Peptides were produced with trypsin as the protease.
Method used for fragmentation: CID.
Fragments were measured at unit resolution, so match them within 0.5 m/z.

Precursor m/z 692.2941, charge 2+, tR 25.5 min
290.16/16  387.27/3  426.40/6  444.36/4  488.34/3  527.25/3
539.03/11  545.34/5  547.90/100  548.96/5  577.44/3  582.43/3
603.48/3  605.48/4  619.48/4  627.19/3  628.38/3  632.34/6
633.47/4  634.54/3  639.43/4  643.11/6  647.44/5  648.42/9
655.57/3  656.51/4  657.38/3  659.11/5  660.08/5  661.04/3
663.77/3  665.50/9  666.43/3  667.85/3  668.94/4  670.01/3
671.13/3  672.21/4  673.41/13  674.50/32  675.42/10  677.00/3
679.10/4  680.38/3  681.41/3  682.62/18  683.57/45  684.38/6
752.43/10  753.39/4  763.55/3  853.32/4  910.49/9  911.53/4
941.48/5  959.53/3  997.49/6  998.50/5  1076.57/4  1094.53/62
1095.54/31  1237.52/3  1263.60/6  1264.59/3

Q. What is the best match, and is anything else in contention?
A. C[Propionamide]DPSGTSC[Carbamidomethyl]STGIK
ID confidence: fairly confident, 90%
Close rivals: none

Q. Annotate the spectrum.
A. 290.16: b(2), 387.27: b(3), 488.34: y(5)-NH3, 539.03: y(11)-H2O 2+, 547.90: y(11) 2+, 605.48: y(12) 2+, 632.34: b(6), 647.44: y(6)-H2O, 648.42: y(6)-NH3, 665.50: y(6), 666.43: y(6) isotope, 683.57: precursor-H2O 2+, 752.43: y(7), 753.39: y(7) isotope, 910.49: y(9), 911.53: y(9) isotope, 997.49: y(10), 998.50: y(10) isotope, 1076.57: y(11)-H2O, 1094.53: y(11), 1095.54: y(11) isotope, 1237.52: b(12)

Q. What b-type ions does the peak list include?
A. b2, b3, b6 and b12.

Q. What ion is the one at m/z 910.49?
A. m/z 910.49 corresponds to y(9), i.e. the last 9 residues (GTSCSTGIK), charge 1+.

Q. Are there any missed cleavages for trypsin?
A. No, none.

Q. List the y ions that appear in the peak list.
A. y6, y7, y9, y10, y11 and y12.